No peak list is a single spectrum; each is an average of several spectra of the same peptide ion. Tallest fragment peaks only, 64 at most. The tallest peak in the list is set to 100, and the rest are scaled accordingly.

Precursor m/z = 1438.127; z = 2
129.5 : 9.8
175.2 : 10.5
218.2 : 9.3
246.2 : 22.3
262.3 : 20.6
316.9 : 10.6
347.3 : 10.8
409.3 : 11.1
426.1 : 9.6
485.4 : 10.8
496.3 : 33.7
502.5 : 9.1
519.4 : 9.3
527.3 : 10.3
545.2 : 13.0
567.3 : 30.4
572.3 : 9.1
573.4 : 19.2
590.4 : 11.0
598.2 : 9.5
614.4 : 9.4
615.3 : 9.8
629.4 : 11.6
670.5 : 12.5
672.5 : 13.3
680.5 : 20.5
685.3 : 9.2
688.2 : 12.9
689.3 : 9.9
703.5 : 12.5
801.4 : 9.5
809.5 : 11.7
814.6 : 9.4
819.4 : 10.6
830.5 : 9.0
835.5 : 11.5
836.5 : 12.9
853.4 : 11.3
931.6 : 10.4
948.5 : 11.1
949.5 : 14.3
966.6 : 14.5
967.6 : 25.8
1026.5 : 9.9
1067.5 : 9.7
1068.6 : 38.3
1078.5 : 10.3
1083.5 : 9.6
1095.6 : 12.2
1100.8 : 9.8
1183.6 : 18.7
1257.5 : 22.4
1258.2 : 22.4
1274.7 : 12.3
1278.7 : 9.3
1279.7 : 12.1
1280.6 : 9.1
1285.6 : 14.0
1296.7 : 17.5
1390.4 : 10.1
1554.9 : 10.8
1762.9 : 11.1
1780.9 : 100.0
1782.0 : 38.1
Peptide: NMSNDSGFLEPEEELDTGTELASFDK
How sure: 99%
Calculated mass: 2874.2389 Da | Residues whose order the peaks leave open: N1-M2, S3-F8, P11-E12, G18-T19, D25-K26
Fragment annotation: 262.3 y2; 409.3 y3; 496.3 y4; 567.3 y5; 680.5 y6; 809.5 y7; 967.6 y9; 1068.6 y10; 1183.6 y11; 1296.7 y12; 1554.9 y14; 1780.9 y16; 246.2 b2; 853.4 b8; 966.6 b9; 1095.6 b10; 1278.7 y12-H2O; 1279.7 y12-NH3; 1762.9 y16-H2O; 545.2 b5-NH3; 835.5 b8-H2O; 836.5 b8-NH3; 948.5 b9-H2O; 949.5 b9-NH3; 1078.5 b10-NH3; 218.2 a2; 1067.5 a10; 1280.6 y12-NH3 iso1; 1782.0 y16 iso1

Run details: The biological material was derived from Zea mays. Fragmentation was carried out by HCD. Expect fragment mass errors of up to 0.5 m/z.